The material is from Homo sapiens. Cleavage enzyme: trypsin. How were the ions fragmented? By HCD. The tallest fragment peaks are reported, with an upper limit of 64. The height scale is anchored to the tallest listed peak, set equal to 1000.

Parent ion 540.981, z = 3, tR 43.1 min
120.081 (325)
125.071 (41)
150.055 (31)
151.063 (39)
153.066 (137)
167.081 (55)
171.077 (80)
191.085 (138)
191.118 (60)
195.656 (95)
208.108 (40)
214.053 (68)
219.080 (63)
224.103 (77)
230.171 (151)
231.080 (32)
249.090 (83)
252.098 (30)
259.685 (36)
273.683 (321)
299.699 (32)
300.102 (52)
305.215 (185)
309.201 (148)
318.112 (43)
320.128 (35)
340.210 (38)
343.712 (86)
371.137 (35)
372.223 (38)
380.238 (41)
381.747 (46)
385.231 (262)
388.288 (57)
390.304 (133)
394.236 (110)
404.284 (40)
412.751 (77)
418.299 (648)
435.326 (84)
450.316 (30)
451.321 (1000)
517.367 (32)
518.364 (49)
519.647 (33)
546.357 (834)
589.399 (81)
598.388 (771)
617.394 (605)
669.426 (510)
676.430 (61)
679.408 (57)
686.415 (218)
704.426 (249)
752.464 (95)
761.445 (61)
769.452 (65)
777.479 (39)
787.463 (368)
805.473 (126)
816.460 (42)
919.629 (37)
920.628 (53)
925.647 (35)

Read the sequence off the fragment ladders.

With m/z 540.981 and charge 3+, the precursor has a neutral mass of 1619.921 Da.

Starting from water plus a proton (19.018), the y series reads from the C-terminus:
y1 451.321: +432.303 = K(+304.21)
y2 598.388: +147.067 = F
y3 669.426: +71.038 = A
y4 816.460: +147.034 = M(+15.99)
From: last y ion; to: whole peptide (MH+); difference: 804.47 = a gap, not read here

Series: b; read from: N-terminus; start: a proton (1.007):
b1 418.299: +417.292 = L/I with the terminal +304.21
b2 546.357: +128.058 = Q
b3 617.394: +71.037 = A
b4 704.426: +87.032 = S
b5 805.473: +101.047 = T

matched_peptide = (+304.21)-IQASTM(+15.99)AFK(+304.21); calculated_mass = 1619.920 Da. These steps cannot tell L from I.

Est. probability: 0.99
Fragment ions: 451.321 = y1, 546.357 = b2, 598.388 = y2, 418.299 = b1, 617.394 = b3, 669.426 = y3, 787.463 = b5-H2O, 120.081 = imm F, 704.426 = b4, 686.415 = b4-H2O, 305.215 = tag ion, 191.085 = M(+15.99)A-CO internal, 390.304 = a1, 805.473 = b5, 752.464 = y4-CH4SO, 249.090 = TM(+15.99) internal, 589.399 = a3, 219.080 = M(+15.99)A internal, 676.430 = a4, 518.364 = a2, 816.460 = y4, 777.479 = a5, 320.128 = TM(+15.99)A internal, 519.647 = precursor-CH4SO^3, 231.080 = TM(+15.99)-H2O internal, 299.699 = y2^2